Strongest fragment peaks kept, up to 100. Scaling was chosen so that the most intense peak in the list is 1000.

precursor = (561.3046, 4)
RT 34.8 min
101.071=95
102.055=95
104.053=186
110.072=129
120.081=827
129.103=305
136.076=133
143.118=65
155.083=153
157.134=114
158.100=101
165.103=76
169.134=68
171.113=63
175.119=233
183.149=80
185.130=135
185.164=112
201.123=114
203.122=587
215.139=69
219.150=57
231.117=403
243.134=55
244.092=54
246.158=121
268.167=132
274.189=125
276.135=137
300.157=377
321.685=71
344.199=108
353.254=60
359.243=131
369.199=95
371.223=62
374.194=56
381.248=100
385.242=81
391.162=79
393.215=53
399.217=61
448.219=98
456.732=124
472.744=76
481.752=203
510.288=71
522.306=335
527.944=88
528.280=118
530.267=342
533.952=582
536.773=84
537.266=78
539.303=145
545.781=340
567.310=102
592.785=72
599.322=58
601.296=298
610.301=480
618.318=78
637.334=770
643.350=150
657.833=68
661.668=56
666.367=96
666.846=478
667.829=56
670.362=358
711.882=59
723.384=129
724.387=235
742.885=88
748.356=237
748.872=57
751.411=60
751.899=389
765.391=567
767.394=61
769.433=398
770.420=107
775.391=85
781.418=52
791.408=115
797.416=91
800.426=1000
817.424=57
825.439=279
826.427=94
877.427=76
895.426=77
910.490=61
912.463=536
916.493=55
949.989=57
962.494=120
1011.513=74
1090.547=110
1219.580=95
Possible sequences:
1. MVIADIPGLIEGAHTGQGLGHR (confident, 99%)
Chemical formula: C97H160N30O29S
Calculated monoisotopic mass: 2241.1688 Da
Explained intensity: 53%
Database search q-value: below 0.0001
Protein: GTPase Obg (obg, Q72DK0)
Residues: 214-235
Interpreted peaks: y1 = 175.119 | y3 = 369.199 | y5 = 539.303 | y7 = 724.387 | y8 = 825.439 | y9 = 962.494 | y9 2+ = 481.752 | y11 = 1090.547 | y11 2+ = 545.781 | y12 = 1219.580 | y12 2+ = 610.301 | y13 2+ = 666.846 | y14 2+ = 723.384 | y15 2+ = 751.899 | y16 2+ = 800.426 | y16 3+ = 533.952 | y19 2+ = 949.989 | b2 = 231.117 | b3 = 344.199 | b5 = 530.267 | b6 = 643.350 | b8 = 797.416 | y9-H2O 2+ = 472.744 | y11-H2O 2+ = 536.773 | y11-NH3 2+ = 537.266 | y12-H2O 2+ = 601.296 | y13-H2O 2+ = 657.833 | y15-H2O 2+ = 742.885 | y16-H2O 2+ = 791.408 | a2 = 203.122 | internal GL-CO = 143.118 | internal PG = 155.083 | internal IA-CO = 157.134 | internal GL = 171.113 | internal IA = 185.130 | internal IE-CO = 215.139 | internal IE = 243.134 | internal IPG = 268.167 | internal IAD = 300.157 | internal IPGL = 381.248 | imm(Q) = 101.071 | imm(E) = 102.055 | imm(M) = 104.053 | imm(H) = 110.072
Likely interfering peptide: MKEPIAVFQDYIAR (3+), giving y2 = 246.158 | y3 = 359.243 | y4 = 522.306 | b5 = 599.322 | y5 = 637.334 | b6 = 670.362 | y6 = 765.391 | b7 = 769.433 | y7 = 912.463 | b8 = 916.493

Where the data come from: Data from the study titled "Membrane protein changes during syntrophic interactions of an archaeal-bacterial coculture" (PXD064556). The study covers Nitratidesulfovibrio vulgaris str. Hildenborough and Methanococcus maripaludis S2. Experimental condition: material: whole cells; medium: CCMA medium, anaerobic, 37 °C; time: stationary phase. The protease here was trypsin. The spectra come from Orbitrap Exploris 480, and fragmentation was by HCD.